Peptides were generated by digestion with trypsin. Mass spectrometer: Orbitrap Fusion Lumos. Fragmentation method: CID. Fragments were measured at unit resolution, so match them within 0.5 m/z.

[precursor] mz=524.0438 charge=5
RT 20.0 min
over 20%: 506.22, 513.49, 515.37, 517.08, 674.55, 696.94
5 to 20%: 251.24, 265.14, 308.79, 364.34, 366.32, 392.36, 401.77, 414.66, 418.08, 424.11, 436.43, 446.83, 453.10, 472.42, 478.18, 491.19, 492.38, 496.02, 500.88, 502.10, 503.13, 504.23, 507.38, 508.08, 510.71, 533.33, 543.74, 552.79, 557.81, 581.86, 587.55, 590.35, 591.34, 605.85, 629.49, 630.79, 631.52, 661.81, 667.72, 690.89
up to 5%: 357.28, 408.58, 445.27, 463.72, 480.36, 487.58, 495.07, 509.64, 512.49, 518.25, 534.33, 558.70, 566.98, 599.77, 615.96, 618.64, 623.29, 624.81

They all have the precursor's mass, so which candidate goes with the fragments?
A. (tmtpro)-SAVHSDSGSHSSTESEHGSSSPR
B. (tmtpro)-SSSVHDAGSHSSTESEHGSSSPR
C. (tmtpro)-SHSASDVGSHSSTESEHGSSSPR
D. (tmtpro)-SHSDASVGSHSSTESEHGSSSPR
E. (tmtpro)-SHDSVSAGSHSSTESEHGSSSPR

Candidate D, (tmtpro)-SHSDASVGSHSSTESEHGSSSPR. Count the b and y ions that match: 17 for A, 18 for B, 22 for C, 26 for D and 20 for E.

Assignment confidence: 0.99
Peak annotations:
y13^2: 674.55
y21^3: 696.94
y6: 590.35
b4^2: 366.32
a1 or y7^2: 364.34
y12^2 or b16^3: 630.79
y18^3: 605.85
y16^3: 543.74
b2^2: 265.14
b11^3: 453.10
y19^3: 629.49
b3^2: 308.79
y9^2: 472.42
y5: 533.33
b1: 392.36
y6 M+1: 591.34